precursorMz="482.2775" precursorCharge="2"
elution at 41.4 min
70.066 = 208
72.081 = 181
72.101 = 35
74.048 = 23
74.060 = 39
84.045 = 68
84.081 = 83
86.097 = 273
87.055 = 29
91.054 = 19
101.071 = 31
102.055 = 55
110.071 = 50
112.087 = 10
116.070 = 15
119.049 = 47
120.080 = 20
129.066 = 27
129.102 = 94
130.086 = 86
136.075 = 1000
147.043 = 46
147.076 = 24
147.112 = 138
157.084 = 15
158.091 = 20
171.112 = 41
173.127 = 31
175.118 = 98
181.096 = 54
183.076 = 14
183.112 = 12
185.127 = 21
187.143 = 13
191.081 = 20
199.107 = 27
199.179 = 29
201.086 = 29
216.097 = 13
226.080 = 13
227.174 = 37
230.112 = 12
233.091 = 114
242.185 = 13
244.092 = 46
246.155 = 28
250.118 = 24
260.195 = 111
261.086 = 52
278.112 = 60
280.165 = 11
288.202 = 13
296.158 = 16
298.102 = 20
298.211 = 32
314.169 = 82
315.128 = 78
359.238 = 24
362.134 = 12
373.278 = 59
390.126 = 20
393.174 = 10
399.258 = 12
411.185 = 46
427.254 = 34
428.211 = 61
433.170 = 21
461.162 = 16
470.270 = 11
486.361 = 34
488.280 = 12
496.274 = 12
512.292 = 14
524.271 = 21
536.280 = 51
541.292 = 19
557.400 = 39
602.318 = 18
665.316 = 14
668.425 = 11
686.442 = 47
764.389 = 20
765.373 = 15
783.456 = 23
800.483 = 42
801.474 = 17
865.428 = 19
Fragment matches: y1 147.112, y2 260.195, y3 373.278, y4 486.361, y5 557.400, y6 686.442, y7 800.483, b2 278.112, y1-H2O 129.102, y1-NH3 130.086, y2-H2O 242.185, y6-H2O 668.425, y7-NH3 783.456, b2-NH3 261.086, b3-NH3 390.126, b4-NH3 461.162, a2 250.118, internal EA-H2O 183.076, internal AL 185.127, internal LL-CO 199.179, internal EA 201.086, internal NE-CO 216.097, internal NE-H2O 226.080, internal LL 227.174, internal NE 244.092, internal EAL-H2O 296.158, internal ALL 298.211, internal EAL 314.169, internal NEA 315.128, internal EALL 427.254, internal NEAL 428.211, imm E-H2O 84.045, imm K-NH3 84.081, imm L/I 86.097, imm N 87.055, imm E 102.055, imm Y 136.075
Putative IDs:
- YNEALLIK (99%)
Elemental formula: C45H74N10O13; Theoretical neutral mass: 962.5437 Da; Error: -3.4 ppm; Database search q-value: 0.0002; Protein match: DNA topoisomerase 1 (topA, A0A0K2G8P4)

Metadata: Source species: Nitrospira moscoviensis. The sample: run type: fraction series; strain: M-1; genome: NZ_CP011801.1; material: cells; medium: NOB mineral salts medium with nitrite; setting: membrane bioreactor, steady state; extract: soluble protein fraction, high pH reversed-phase fractionated; fraction: high pH fraction 3. The protein sample was treated with trypsin for digestion. Instrument used: Q Exactive.